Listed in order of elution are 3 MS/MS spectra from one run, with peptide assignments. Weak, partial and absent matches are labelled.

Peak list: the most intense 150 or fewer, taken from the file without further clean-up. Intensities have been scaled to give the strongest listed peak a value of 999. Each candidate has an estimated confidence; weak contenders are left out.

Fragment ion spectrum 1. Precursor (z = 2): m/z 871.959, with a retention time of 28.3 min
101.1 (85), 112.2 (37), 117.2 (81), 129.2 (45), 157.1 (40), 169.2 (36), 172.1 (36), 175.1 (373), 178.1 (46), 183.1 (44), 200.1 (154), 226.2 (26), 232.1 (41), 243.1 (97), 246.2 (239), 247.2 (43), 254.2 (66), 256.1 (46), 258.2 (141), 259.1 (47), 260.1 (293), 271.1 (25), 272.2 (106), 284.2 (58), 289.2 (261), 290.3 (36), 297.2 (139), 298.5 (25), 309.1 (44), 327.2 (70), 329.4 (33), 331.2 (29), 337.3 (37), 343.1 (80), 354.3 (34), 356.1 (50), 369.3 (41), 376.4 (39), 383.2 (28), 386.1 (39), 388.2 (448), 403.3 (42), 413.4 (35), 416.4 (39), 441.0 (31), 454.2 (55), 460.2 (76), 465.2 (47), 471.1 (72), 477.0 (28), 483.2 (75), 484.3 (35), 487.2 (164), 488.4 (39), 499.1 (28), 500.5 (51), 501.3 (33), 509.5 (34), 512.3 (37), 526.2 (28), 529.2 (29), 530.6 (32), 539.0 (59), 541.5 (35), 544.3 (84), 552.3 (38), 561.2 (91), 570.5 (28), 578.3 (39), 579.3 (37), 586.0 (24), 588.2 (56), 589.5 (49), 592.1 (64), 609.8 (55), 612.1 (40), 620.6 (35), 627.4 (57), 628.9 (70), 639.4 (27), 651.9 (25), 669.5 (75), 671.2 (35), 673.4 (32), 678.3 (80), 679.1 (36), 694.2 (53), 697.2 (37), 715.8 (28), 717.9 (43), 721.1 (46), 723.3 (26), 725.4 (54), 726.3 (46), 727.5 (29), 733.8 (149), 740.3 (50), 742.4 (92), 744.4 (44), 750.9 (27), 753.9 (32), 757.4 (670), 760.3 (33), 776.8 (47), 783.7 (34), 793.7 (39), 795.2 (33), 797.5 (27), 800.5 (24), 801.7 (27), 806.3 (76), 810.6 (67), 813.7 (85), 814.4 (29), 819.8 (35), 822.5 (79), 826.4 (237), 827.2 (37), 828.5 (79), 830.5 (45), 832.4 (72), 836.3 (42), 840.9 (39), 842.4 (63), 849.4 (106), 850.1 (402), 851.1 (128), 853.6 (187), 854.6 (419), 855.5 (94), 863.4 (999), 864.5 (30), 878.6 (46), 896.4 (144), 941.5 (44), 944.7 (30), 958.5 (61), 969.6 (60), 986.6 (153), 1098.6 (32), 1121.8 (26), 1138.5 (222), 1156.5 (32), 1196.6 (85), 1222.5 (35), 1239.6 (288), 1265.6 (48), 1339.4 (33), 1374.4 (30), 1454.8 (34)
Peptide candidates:
- VC(+57.02)QVTGK(+57.02)RPVTGNNR (confidence 0.75)
- none of these (confidence 0.25)
Observed mass: 1741.903 Da
Peak annotations: y1 (175.1), y2 (289.2), y3 (403.3), y4 (460.2), y5 (561.2), y7 (757.4), y9 (1098.6), y12²⁺ (678.3), y13²⁺ (742.4), b2 (260.1), b3 (388.2), b4 (487.2), b5 (588.2), b7 (830.5), b8 (986.6), b13 (1454.8), y1-H2O (157.1), y2-H2O (271.1), y5-NH3 (544.3), y7-NH3 (740.3), y8-NH3 (896.4), y11-NH3 (1239.6), y14-H2O²⁺ (813.7), b2-NH3 (243.1), a2 (232.1), precursor-H2O²⁺ (863.4)

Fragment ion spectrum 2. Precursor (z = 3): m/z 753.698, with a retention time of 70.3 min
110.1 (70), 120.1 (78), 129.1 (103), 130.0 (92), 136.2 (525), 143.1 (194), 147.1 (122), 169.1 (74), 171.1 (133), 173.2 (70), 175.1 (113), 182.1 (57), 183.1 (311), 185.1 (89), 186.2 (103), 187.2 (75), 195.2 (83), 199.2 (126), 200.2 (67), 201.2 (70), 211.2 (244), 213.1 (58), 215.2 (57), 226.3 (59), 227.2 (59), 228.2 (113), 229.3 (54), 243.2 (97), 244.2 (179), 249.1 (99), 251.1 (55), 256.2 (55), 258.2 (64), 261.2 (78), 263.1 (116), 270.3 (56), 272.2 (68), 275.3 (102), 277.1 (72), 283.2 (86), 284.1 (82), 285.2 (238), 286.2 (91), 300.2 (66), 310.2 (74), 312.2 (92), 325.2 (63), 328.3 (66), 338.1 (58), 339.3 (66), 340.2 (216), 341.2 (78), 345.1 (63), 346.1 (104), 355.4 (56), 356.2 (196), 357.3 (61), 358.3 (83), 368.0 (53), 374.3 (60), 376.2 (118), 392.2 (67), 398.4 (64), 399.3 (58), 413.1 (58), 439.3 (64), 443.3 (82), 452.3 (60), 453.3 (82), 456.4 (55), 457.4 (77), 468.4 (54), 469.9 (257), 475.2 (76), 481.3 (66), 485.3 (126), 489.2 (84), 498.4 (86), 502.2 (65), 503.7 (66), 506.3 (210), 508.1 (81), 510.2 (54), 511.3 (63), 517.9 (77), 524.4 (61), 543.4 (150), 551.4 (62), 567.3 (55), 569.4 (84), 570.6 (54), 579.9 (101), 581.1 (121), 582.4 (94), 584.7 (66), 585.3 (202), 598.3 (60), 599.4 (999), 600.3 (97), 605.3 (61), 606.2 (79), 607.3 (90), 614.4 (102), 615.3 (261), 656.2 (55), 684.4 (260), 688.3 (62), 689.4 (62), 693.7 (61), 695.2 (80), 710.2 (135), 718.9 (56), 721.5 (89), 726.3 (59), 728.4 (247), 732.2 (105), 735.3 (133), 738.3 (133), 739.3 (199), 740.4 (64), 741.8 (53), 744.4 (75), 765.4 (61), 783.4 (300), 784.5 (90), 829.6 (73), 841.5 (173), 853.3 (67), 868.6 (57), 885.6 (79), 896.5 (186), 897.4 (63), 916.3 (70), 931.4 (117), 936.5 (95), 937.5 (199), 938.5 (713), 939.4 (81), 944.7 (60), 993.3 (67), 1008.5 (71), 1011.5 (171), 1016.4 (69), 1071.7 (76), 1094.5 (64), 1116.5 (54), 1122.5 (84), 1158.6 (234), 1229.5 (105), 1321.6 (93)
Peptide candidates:
- (+42.01)-GQYGHVVIDM(+15.99)YPLEPGSNPK (confidence 0.45)
- none of these (confidence 0.55)
Observed mass: 2258.072 Da
Peak annotations: y1 (147.1), y2 (244.2), y3 (358.3), y6 (599.4), y7 (728.4), y8 (841.5), y9 (938.5), y9²⁺ (469.9), y10²⁺ (551.4), b2 (228.2), b5 (585.3), b6 (684.4), b7 (783.4), b8 (896.5), b9 (1011.5), b9²⁺ (506.3), b10 (1158.6), b10²⁺ (579.9), b11 (1321.6), b18²⁺ (1008.5), y2-NH3 (227.2), y3-H2O (340.2), y5-NH3 (485.3), b5-H2O (567.3), b7-H2O (765.4), imm. H (110.1), imm. Y (136.2), y6 13C (600.3), b7 13C (784.5), b8 13C (897.4), y9 13C (939.4)

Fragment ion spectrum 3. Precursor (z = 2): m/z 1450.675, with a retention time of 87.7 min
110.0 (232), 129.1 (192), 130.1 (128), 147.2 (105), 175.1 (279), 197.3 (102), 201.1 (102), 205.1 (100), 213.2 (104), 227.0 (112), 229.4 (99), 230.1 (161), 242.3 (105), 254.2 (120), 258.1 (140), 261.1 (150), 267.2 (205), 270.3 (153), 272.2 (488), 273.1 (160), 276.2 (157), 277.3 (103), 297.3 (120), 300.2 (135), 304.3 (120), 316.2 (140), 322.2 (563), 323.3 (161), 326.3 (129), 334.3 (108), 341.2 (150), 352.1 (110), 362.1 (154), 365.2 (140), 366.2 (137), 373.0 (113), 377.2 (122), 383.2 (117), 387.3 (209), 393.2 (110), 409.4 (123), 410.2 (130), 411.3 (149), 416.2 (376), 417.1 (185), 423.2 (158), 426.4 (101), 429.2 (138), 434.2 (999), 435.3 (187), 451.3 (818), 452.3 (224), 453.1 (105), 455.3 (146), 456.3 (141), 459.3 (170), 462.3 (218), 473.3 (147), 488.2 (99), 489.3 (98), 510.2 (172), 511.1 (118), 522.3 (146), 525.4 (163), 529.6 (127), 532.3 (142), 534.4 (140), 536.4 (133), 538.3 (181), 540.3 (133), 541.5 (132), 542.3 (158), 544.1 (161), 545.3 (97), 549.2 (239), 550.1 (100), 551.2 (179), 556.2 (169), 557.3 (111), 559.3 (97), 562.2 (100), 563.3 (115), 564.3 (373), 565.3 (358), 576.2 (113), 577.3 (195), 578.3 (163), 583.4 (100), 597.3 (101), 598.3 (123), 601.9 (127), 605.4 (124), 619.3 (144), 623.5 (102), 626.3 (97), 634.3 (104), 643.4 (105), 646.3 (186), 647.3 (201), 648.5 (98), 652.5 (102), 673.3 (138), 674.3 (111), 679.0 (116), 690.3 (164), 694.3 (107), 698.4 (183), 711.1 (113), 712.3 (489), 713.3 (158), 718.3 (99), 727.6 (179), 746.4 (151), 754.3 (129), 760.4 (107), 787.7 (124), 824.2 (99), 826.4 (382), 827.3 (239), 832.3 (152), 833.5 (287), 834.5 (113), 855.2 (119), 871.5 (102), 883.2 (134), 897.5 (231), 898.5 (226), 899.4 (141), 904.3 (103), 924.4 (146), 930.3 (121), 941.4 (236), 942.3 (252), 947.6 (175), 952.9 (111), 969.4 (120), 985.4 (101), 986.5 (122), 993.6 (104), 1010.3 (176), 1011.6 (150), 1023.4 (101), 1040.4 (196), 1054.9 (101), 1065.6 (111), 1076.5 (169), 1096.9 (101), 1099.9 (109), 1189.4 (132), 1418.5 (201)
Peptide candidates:
- IAHELM(+15.99)ADLEKETVDFVDNYDGTEK with an M+2 precursor (confidence 0.99)
Matched intensity: 30% | Bonds covered: 13 of 24 | Observed mass: 2899.335 Da (M+2 peak)
Peak annotations: y1 (147.2), y2 (276.2), y3 (377.2), y4 (434.2), y5 (549.2), y6 (712.3), y7 (826.4), y8 (941.4), y9 (1040.4), b3 (322.2), b4 (451.3), b5 (564.3), b8 (897.5), y4-H2O (416.2), y5-NH3 (532.3), y8-NH3 (924.4), y9-NH3 (1023.4), b3-H2O (304.3), a4 (423.2), a5 (536.4), y6-H2O or b6-NH3 (694.3), imm. H (110.0), y4 13C (435.3), b4 13C (452.3), y5 13C (550.1), y6 13C (713.3), y7 13C (827.3)

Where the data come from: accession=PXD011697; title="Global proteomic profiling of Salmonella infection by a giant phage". The sample analysed here came from Salmonella phage SPN3US. Recorded for this sample: material: cells; medium: M9CA medium with glucose. For digestion, trypsin was used. MS used: Orbitrap Fusion Lumos. Expect fragment mass errors of up to 0.5 m/z.